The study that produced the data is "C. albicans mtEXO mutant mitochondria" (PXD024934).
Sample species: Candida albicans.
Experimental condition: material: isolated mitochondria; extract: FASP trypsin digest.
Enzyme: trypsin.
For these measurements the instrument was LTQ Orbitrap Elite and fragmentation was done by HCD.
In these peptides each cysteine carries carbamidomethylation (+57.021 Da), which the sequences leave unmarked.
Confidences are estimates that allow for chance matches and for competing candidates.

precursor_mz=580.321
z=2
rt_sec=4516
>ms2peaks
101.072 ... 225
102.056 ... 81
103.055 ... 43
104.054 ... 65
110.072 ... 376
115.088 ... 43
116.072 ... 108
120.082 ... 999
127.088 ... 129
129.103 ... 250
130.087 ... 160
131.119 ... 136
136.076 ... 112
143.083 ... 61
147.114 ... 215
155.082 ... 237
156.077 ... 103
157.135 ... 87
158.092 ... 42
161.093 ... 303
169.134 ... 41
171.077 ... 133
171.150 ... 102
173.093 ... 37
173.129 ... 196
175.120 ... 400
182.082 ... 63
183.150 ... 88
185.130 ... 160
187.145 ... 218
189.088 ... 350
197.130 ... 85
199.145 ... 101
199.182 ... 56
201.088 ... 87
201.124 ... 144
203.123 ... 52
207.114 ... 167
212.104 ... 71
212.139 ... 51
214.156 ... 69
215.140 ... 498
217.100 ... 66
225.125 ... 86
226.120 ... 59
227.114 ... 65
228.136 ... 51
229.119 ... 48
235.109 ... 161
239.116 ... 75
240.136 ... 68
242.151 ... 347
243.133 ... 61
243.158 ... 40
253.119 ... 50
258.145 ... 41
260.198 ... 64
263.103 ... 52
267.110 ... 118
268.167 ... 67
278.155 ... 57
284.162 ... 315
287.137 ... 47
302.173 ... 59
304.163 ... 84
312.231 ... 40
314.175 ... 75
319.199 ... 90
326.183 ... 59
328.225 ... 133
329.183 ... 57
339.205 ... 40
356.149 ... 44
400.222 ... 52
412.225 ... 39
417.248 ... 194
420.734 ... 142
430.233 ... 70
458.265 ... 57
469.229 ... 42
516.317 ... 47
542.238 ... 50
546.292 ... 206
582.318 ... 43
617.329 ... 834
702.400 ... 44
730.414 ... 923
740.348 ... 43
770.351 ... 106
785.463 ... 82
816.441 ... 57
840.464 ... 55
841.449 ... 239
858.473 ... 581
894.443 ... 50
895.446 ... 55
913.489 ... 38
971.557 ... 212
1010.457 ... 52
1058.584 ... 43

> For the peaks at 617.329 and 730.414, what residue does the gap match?
The peaks are 113.085 apart, matching leucine or isoleucine (L/I) with residue mass 113.084.

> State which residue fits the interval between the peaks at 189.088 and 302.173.
For a gap of 113.085, the match is leucine or isoleucine (L/I), with residue mass 113.084.

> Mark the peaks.
175.120 = y1; 304.163 = y2; 417.248 = y3; 546.292 = y4; 617.329 = y5; 730.414 = y6; 858.473 = y7; 971.557 = y8; 1058.584 = y9; 189.088 = b2; 302.173 = b3; 430.233 = b4; 158.092 = y1-NH3; 287.137 = y2-NH3; 400.222 = y3-NH3; 840.464 = y7-H2O; 841.449 = y7-NH3; 420.734 = y7-H2O^2; 171.077 = b2-H2O; 284.162 = b3-H2O; 412.225 = b4-H2O; 161.093 = a2; 314.175 = int(LAE); 329.183 = int(SLQ); 101.072 = imm Q; 102.056 = imm E

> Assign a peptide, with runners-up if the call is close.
{"TSLQLAELER": 0.99}

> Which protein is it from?
Methyltransferase type 11 domain-containing protein (CAALFM_C301120WA, Q5A9X0), residues 242 to 251.